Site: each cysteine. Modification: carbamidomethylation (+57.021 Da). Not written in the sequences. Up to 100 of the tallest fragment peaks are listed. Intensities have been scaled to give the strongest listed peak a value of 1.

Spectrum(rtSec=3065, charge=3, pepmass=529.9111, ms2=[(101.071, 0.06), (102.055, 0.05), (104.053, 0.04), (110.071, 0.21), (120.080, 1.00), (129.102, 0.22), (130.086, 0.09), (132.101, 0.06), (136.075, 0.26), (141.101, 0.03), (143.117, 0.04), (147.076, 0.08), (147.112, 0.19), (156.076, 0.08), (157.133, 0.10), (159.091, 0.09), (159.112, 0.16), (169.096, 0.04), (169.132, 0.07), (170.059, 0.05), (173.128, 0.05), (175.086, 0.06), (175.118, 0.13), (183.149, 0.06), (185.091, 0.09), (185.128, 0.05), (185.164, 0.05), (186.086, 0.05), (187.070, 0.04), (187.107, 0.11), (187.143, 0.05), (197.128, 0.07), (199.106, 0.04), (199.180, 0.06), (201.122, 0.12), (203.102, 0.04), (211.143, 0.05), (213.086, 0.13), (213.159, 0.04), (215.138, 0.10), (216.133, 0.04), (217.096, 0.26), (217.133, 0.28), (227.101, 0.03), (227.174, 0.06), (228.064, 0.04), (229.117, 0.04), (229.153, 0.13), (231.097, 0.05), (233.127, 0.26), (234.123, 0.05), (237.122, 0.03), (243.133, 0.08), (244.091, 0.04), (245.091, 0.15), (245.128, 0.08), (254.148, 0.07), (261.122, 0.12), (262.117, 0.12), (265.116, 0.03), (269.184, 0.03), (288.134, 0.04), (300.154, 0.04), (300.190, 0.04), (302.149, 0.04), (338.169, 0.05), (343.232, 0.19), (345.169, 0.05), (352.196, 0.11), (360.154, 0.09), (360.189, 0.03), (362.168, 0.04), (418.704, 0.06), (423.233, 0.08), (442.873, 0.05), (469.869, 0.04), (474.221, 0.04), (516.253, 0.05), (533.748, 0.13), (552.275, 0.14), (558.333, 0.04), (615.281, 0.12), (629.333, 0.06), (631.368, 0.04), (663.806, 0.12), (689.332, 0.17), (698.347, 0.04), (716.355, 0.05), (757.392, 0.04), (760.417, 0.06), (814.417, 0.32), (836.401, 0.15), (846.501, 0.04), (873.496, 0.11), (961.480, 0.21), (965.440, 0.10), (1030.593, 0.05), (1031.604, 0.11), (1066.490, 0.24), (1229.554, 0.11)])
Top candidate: FNPYTEFHEFTR
How sure: 99%
Alternative assignments: none
Mods: none
Precursor mass error: -2.5 ppm
Backbone bonds with an ion: 9 of 11
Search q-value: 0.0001
From protein: EF-hand domain-containing protein D2-like (LOC116296524, A0A6P8HVH6)
Position in protein: 32-43
Stretches of unproven order: F1-N2, F10-T11
Marked peaks: 175.118 (y1+ +R), 423.233 (y3+ +FT), 552.275 (y4+ +E), 689.332 (y5+ +H), 345.169 (y5++), 836.401 (y6+ +F), 418.704 (y6++), 965.440 (y7+ +E), 1066.490 (y8+ +T), 533.748 (y8++), 1229.554 (y9+ +Y), 615.281 (y9++), 663.806 (y10++ +P), 442.873 (y10+++), 262.117 (b2+ +FN), 474.221 (y7-H2O++), 245.091 (b2-NH3+), 234.123 (a2+), 362.168 (internal-PYT), 102.055 (Imm-E), 110.071 (Imm-H), 120.080 (Imm-F), 136.075 (Imm-Y)

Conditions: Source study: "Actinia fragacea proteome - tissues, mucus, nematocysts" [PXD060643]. Sample species: Actinia fragacea. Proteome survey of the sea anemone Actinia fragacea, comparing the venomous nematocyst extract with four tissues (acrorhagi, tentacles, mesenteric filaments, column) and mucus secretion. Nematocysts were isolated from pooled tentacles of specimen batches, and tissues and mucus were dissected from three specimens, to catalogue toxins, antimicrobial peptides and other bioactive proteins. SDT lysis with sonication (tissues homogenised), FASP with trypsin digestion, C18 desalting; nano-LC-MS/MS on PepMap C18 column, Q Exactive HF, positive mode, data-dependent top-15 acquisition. Sample details: extract: SDT buffer protein extract, trypsin digest. Proteins were digested with trypsin. Instrument and fragmentation method: Q Exactive HF, HCD.